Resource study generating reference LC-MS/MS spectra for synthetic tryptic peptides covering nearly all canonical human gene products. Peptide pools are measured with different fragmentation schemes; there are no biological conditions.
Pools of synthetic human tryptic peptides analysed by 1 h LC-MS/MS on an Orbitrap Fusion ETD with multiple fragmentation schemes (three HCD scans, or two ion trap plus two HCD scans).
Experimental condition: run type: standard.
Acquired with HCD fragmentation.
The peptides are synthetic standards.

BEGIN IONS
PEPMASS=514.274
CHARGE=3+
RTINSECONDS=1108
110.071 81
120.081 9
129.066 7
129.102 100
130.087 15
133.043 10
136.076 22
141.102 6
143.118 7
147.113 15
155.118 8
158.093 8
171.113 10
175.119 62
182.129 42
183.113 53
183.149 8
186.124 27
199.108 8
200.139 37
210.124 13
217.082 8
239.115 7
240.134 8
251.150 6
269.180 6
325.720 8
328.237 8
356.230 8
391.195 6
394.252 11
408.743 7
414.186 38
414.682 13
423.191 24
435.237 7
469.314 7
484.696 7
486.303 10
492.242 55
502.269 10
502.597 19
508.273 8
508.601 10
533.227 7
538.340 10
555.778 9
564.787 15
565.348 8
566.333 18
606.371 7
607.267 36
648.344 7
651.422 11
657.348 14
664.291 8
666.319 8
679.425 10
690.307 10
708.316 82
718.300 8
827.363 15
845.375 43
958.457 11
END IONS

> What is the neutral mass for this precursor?
Multiplying (m/z − 1.00728) by 3 gives a neutral mass of 1539.800 Da.

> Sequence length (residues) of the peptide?
The peptide is 14 residues long.

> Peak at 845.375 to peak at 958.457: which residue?
With a residue mass of 113.084, leucine or isoleucine (L/I) matches the gap of 113.082.

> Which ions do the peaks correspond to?
110.071 H immonium, 143.118 GL-CO internal, 158.093 y1-NH3, 171.113 GL internal, 175.119 y1, 186.124 GK internal, 200.139 a2, 210.124 b2-H2O, 217.082 TD internal, 239.115 HT internal, 251.150 IH internal, 356.230 GKGL internal, 391.195 y3, 408.743 b8-NH3++, 414.186 y7-H2O++, 414.682 y7-NH3++, 423.191 y7++, 492.242 y4, 508.273 p-H2O+++, 508.601 p-NH3+++, 555.778 y10-H2O++, 564.787 y10++, 565.348 b6-H2O, 566.333 b6-NH3, 607.267 y5, 648.344 y12-H2O++, 657.348 y12++, 690.307 y6-H2O, 708.316 y6, 827.363 y7-H2O, 845.375 y7, 958.457 y8

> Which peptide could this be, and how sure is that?
QVGKGLIHTDTTDR
Confidence: secure

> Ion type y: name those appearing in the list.
y1, y3, y4, y5, y6, y7, y8, y10 and y12.

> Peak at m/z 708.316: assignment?
That's y6 at m/z 708.316, in other words the last 6 residues (TDTTDR), charge 1+.